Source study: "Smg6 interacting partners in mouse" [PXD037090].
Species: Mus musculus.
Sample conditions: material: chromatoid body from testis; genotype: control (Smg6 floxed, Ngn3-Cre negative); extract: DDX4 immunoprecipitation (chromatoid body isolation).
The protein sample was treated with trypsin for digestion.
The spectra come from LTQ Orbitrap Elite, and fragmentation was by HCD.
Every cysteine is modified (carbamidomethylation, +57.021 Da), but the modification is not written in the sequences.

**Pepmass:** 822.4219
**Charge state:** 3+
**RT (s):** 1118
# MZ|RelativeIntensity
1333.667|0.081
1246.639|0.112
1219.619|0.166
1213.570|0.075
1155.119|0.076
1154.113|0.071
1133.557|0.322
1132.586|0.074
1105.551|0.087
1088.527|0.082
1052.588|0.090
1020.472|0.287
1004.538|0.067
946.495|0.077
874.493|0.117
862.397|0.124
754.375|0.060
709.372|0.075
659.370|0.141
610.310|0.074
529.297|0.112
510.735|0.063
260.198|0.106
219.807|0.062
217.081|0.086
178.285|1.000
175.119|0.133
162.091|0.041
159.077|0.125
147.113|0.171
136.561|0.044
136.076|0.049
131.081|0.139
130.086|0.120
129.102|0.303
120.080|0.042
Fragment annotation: 147.11 is y1 | 260.20 is y2 | 659.37 is y6 | 874.49 is y8 | 1132.59 is y10 | 1219.62 is y11 | 610.31 is y11 2+ | 1154.11 is y20 2+ | 159.08 is b2 | 1020.47 is b9 | 510.74 is b9 2+ | 1133.56 is b10 | 1246.64 is b11 | 1333.67 is b12 | 129.10 is y1-H2O | 130.09 is y1-NH3 | 1088.53 is y19-H2O 2+ | 131.08 is a2 | 217.08 is int. SE | 136.08 is Imm-Y
First choice: SALENGRYELLSEESKENGVIK (prob. 0.90)
Theoretical neutral mass: 2464.2445 Da
Mass error: -0.3 ppm
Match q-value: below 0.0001
Species: Mus musculus
Measured neutral mass: 2464.244 Da
Order not shown by the fragments: S1-A2, L3-E9, S15-K16, E17-V20